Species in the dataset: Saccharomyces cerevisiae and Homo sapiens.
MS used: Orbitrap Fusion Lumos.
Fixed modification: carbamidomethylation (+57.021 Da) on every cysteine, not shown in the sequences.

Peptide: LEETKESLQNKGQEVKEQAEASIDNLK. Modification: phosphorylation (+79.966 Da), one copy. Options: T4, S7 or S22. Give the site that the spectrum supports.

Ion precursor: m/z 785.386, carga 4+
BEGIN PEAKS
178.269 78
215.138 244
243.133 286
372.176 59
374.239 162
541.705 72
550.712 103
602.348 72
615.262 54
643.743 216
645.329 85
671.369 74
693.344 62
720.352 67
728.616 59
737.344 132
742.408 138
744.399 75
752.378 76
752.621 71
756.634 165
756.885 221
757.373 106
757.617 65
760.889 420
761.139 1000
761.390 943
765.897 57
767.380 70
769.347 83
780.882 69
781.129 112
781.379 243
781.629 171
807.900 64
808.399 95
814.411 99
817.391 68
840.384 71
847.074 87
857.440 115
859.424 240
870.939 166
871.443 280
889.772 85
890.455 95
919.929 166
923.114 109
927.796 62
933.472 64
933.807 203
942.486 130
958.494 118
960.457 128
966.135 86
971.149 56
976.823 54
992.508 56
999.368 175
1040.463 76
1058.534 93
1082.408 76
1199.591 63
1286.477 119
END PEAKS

For b15^2+ at 857.440, y16^2+ at 919.929 and b9 at 1058.534, S22 gives a match and placement on S7 gives none. The signal assigned to b15^2+ at 857.440, y16^2+ at 919.929 and b9 at 1058.534 is compatible with S22 and not with T4. So it is S22: LEETKESLQNKGQEVKEQAEAS(+79.97)IDNLK.

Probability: 99%
Fragment ions:
mz,ion
761.139,prec-H3PO4^4+ isotope
761.390,prec-H3PO4^4+ 2nd isotope
760.889,prec-H3PO4^4+
243.133,b2
871.443,y8-H3PO4
215.138,a2
781.379,prec-NH3^4+ isotope
781.629,prec-NH3^4+ 2nd isotope
870.939,y16-H3PO4^2+
919.929,y16^2+
374.239,y3
742.408,y7-H3PO4
942.486,y9-H3PO4
857.440,b15^2+
781.129,prec-NH3^4+
923.114,y24^3+
808.399,b14^2+ isotope
1058.534,b9
966.135,y25^3+
769.347,y6
1040.463,y9
671.369,y6-H3PO4
602.348,y5
840.384,y7
780.882,prec-H2O^4+
817.391,b7
807.900,b14^2+
1199.591,y11-H3PO4
372.176,b3